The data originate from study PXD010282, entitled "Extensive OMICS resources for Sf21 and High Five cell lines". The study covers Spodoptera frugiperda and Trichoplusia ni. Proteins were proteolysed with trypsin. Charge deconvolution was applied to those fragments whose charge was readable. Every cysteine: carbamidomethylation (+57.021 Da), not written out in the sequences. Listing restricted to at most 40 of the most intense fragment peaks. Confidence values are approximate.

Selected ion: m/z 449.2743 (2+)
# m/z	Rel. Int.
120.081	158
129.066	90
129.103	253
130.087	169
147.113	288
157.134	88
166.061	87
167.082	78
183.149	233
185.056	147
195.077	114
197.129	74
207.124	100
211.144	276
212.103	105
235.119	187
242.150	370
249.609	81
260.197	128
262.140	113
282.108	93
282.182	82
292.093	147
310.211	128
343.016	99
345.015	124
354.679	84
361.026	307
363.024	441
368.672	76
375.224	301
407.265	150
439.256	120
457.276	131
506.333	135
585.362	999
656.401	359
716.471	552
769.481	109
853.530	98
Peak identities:
y1 147.113
y2 262.140
y3 375.224
y5 585.362
y6 656.401
y7 769.481
b2 129.066
b3 242.150
y1-H2O 129.103
y1-NH3 130.087
internal LAP 282.182
internal PILD 439.256
Proposed sequence: GALAPILDK
Confidence: 0.99
Close rivals: none
PTMs: none
Chemical formula: C41H72N10O12
Calculated monoisotopic mass: 896.5331 Da
Explained intensity: 42%
Bonds covered: 6 of 8
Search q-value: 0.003
Protein: Reticulon-4-interacting protein 1, mitochondrial-like (LOC113493747, A0A7E5VGV2)
Residues: 449-457
Organism: Trichoplusia ni